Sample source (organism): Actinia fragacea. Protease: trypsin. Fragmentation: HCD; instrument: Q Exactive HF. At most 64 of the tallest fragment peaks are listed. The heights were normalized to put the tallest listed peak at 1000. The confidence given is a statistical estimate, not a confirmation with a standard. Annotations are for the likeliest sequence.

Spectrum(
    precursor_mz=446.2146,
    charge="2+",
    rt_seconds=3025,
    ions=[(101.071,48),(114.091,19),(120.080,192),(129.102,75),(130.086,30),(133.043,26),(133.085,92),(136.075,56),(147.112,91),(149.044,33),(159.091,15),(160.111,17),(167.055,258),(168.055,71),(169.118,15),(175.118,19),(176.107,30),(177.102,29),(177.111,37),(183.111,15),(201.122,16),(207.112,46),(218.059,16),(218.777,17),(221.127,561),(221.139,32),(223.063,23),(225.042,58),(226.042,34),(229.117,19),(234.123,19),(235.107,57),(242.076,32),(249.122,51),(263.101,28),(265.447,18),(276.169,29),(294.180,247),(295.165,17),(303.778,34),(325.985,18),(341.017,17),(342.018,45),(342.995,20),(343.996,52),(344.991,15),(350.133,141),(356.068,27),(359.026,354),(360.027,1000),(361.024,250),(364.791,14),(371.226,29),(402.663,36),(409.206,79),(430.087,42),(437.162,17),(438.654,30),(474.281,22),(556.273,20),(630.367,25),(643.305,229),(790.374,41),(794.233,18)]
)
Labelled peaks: 120.080: imm F, 129.102: y1-H2O+, 130.086: y1-NH3+, 147.112: y1+, 221.127: a2+, 249.122: b2+, 276.169: y2-H2O+, 294.180: y2+, 350.133: int. SFD, 409.206: y3+, 556.273: y4+, 643.305: y5+, 790.374: y6+
Top hit: TFSFDFK (99%)
Modified residues: none
Error: -3.1 ppm
Intensity explained: 35%
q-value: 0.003
From protein: Biliverdin reductase A-like (LOC116290024, A0A6P8HCP8)
Observed mass: 890.415 Da
Order not shown by the fragments: none